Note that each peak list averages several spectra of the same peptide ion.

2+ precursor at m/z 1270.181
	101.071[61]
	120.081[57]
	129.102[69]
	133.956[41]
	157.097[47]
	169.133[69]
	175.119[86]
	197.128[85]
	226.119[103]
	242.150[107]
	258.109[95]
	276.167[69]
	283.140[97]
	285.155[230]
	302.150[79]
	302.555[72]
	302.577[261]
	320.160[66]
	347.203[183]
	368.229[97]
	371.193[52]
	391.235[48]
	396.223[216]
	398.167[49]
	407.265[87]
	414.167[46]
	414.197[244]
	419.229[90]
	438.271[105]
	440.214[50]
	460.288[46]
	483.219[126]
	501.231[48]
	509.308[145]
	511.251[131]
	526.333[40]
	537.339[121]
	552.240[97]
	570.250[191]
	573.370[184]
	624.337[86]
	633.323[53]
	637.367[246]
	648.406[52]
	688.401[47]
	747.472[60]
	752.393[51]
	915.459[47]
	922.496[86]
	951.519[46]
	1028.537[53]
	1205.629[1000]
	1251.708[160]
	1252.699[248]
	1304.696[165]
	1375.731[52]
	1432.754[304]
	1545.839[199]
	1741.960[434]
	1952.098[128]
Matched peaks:
* 101.07 = imm(Q)
* 120.08 = imm(F)
* 129.10 = a1
* 157.10 = b1
* 169.13 = internal PV-CO
* 175.12 = y1
* 197.13 = internal PV
* 242.15 = internal LGA
* 258.11 = internal QE
* 276.17 = y2
* 285.16 = b2
* 347.20 = y3
* 407.27 = internal PLPV
* 414.20 = b3
* 438.27 = internal PVLGA
* 460.29 = y4
* 483.22 = b4-H2O
* 501.23 = b4
* 537.34 = internal PVLGAV
* 570.25 = b5-H2O
* 573.37 = y5
* 688.40 = y6
* 922.50 = y8
* 1205.63 = y10
* 1304.70 = y11
* 1375.73 = y12
* 1432.75 = y13
* 1545.84 = y14
* 1741.96 = y16
* 1952.10 = y18
Matches:
* (carb)-LQESSPLPVLGAVPWSFDLIATR	99%
Mods: carbamylation on the N-terminus
Theoretical neutral mass: 2538.3482 Da
Bonds covered: 18 of 22
Protein: Phosphate acetyltransferase (pta, P0A9M8)
Residues: 209-231
Organism: Escherichia coli

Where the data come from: Taxon: Escherichia coli. Frag. method: HCD.